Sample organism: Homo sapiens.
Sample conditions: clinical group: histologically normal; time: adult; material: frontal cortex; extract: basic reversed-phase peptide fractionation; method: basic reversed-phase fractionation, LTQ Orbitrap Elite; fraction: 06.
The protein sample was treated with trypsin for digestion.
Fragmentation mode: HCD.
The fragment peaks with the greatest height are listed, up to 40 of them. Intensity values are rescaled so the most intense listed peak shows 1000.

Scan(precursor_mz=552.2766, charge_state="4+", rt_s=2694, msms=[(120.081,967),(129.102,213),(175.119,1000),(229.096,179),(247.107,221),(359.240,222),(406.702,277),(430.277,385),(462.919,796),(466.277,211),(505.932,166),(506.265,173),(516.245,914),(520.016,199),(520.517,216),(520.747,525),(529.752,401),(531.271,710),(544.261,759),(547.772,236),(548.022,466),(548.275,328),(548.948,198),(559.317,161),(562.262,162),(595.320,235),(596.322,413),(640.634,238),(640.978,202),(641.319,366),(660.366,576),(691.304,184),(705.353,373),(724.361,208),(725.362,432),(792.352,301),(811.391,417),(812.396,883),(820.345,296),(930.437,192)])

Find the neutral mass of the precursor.
Applying (m/z − 1.00728) × 4 yields 2205.077 Da.

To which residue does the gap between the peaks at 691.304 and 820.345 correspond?
The residue matching the gap of 129.041 is glutamate (E), residue mass 129.043.

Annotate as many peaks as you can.
- y1, 175.119
- F immonium, 120.081
- b12 3+, 516.245
- y12 3+, 462.919
- y6, 660.366
- precursor-NH3 4+, 548.022
- y4, 430.277
- y16 3+ iso1, 641.319
- precursor-NH3 4+ iso1, 548.275
- a6, 792.352
- b6, 820.345
- precursor-H2O 4+, 547.772
- y3, 359.240
- y16 3+, 640.978
- y17 4+, 520.016
- y14 3+, 548.948
- b5, 691.304
- y13 3+ iso1, 506.265
- y13 3+, 505.932
- b4, 562.262
- y5, 559.317

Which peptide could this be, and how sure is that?
#1 ERFEEEARLRDDTEAAIR [0.99]